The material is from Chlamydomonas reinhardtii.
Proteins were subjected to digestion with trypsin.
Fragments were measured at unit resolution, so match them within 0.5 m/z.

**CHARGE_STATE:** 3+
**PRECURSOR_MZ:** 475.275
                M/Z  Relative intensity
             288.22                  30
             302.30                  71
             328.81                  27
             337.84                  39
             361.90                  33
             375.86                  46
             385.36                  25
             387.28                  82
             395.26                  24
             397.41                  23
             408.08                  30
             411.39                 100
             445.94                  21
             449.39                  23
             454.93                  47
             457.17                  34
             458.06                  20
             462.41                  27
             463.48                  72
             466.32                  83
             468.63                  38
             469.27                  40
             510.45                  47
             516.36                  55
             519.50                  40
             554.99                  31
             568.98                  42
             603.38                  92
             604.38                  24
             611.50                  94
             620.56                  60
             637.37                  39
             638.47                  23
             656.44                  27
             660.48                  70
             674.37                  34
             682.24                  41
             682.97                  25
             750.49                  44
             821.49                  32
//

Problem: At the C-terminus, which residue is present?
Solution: R, arginine.

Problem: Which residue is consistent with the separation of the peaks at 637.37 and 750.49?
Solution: The peaks are 113.12 apart, matching leucine or isoleucine (L/I) with residue mass 113.08.

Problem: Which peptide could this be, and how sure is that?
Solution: ALIHMALASEVLR
Reliability: 0.99
Could also be: none

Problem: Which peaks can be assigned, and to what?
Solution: 411.39 b8^2 | 603.38 y5 | 387.28 y3 | 620.56 y11^2 | 516.36 y4 | 454.93 b9^2 | 375.86 b7^2 | 750.49 b7 | 568.98 b11^2 | 519.50 b10^2 | 469.27 parent-H2O^3 | 637.37 b6 | 337.84 y6^2 | 674.37 y6 | 821.49 b8 | 288.22 y2 | 328.81 y6-H2O^2 | 656.44 y6-H2O | 385.36 y7-H2O^2 | 604.38 y5 13C | 445.94 b9-H2O^2 or y12-H2O^3

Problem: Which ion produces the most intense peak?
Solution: The signal at m/z 411.39 corresponds to b8^2, namely the first 8 residues (ALIHMALA), charge 2+.

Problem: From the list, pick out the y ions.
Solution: y2, y3, y4, y5, y6 and y11.

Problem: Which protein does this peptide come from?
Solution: ARID domain-containing protein (CHLRE_12g508050v5, A0A2K3D2T6), residues 574 to 586.